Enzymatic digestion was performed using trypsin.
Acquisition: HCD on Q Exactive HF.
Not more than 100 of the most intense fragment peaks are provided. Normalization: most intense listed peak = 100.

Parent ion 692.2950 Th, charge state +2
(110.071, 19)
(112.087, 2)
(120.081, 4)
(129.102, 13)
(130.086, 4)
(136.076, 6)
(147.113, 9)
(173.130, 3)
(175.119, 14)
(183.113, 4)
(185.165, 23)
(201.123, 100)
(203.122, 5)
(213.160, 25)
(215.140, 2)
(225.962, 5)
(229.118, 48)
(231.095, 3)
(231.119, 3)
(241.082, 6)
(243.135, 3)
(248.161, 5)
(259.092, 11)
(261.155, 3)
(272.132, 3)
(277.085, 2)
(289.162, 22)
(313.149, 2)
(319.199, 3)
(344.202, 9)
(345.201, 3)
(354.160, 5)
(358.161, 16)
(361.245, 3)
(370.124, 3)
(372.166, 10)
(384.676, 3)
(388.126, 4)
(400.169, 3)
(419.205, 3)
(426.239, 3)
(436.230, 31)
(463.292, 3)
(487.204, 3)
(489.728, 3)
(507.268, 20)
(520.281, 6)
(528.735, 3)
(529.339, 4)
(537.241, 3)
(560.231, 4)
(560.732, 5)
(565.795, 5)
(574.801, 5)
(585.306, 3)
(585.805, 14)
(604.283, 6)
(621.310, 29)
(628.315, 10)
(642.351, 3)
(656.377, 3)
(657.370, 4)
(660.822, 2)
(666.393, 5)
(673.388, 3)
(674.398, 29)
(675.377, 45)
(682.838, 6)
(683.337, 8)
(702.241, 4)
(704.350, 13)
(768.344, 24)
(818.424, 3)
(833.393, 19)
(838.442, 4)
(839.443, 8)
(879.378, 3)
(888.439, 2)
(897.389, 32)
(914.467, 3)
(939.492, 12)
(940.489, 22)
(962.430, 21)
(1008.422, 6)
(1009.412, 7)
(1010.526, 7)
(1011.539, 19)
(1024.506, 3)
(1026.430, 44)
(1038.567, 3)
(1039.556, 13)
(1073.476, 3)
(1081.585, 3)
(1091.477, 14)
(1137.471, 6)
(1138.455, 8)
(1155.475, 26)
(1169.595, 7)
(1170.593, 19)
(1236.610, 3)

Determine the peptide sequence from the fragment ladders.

Precursor m/z = 692.2950, charge = 2+, neutral mass = 1382.575 Da.

y series, read from the C-terminus, starting from water plus a proton (19.018):
y1 175.119: +156.101 = R
y2 289.162: +114.043 = N
y3 436.230: +147.068 = F
y4 507.268: +71.038 = A
y5 621.310: +114.042 = N
y6 768.344: +147.034 = M(+15.99)
y7 897.389: +129.045 = E
y8 1026.430: +129.041 = E
y9 1155.475: +129.045 = E
Beyond the last y ion, up to the whole peptide (MH+): 228.11 = a gap (could be D + L/I, or E + V, or M + P, in either order)

b series, N-terminal residue first, counted from a proton (1.007):
b2 229.118: +228.111 = a gap (could be D + L/I, or E + V, or M + P, in either order)
b3 358.161: +129.043 = E
b4 487.204: +129.043 = E

These singly charged ions give only part of the sequence: {228.111}EEEM(ox)NAFNR.

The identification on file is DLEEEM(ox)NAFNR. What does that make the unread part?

Gap 228.111 -> DL (228.111)
Total: 1382.577 Da calculated, 1382.575 Da from the precursor.

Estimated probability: 99%
Marked peaks: [(175.119, "y1"), (289.162, "y2"), (436.230, "y3"), (507.268, "y4"), (621.310, "y5"), (768.344, "y6"), (384.676, "y6(2+)"), (897.389, "y7"), (1026.430, "y8"), (1155.475, "y9"), (229.118, "b2"), (358.161, "b3"), (487.204, "b4"), (272.132, "y2-NH3"), (419.205, "y3-NH3"), (604.283, "y5-NH3"), (704.350, "y6-CH4SO"), (833.393, "y7-CH4SO"), (879.378, "y7-H2O"), (962.430, "y8-CH4SO"), (1008.422, "y8-H2O"), (1009.412, "y8-NH3"), (1091.477, "y9-CH4SO"), (1137.471, "y9-H2O"), (1138.455, "y9-NH3"), (201.123, "a2"), (215.140, "int LE-CO"), (241.082, "int EE-H2O"), (243.135, "int LE"), (259.092, "int EE"), (277.085, "int EM(ox)"), (112.087, "imm(R-NH3)"), (120.081, "imm(F)")]
Probably mixed in: VIMVTGDHPITAK/2 at m/z 691.38, with y1 147.113, b2 213.160, y3 319.199, b3 344.202, y5 529.339, y6 666.393, y8 838.442, y9 939.492, y11 1169.595